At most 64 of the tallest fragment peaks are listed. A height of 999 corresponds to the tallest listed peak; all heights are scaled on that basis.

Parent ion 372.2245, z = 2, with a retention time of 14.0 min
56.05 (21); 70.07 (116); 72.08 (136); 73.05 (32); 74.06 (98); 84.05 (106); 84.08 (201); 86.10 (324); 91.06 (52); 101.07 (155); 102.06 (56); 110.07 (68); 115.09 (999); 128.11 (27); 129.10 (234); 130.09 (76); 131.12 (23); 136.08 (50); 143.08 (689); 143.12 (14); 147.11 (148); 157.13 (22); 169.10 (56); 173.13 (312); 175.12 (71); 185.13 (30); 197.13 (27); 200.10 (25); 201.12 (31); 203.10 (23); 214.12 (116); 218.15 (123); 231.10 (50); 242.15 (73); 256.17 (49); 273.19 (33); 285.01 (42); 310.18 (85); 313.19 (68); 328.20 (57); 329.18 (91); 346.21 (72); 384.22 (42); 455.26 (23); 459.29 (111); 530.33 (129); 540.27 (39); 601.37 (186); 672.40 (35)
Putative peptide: AAAALQAK (near certain, 99%)
Mods: none | Molecular formula: C32H58N10O10 | Precursor error: +1.0 ppm | Intensity explained: 74% | Bonds covered: 7 of 7 | From protein: Large ribosomal subunit protein uL4 (RPL4, P36578) | Residues: 357-364 | Peptide ends: one end was not made by the enzyme
Peak annotations: Q-NH3 immonium at 84.05, K-NH3 immonium at 84.08, L/I immonium at 86.10, Q immonium at 101.07, a2 at 115.09, y1-H2O at 129.10, y1-NH3 at 130.09, b2 at 143.08, y1 at 147.11, internal AL-CO at 157.13, internal AL at 185.13, internal QA at 200.10, y2-NH3 at 201.12, b3 at 214.12, y2 at 218.15, internal LQ at 242.15, internal AAL at 256.17, internal ALQ at 313.19, y3-H2O at 328.20, y3-NH3 at 329.18, y3 at 346.21, internal AALQ at 384.22, y4 at 459.29, y5 at 530.33, y6 at 601.37, y7 at 672.40

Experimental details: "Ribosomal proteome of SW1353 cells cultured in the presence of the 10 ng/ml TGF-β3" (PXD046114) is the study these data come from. Biological source: Homo sapiens. Recorded for this sample: strain: SW1353; material: isolated ribosomes (cytoplasmic fraction); treatment: control (medium refresh); time: 3 days; medium: DMEM high glucose with 10% fetal calf serum; extract: sucrose cushion ribosome pellet. Enzyme used for proteolysis: trypsin. Instrument used: Q Exactive HF.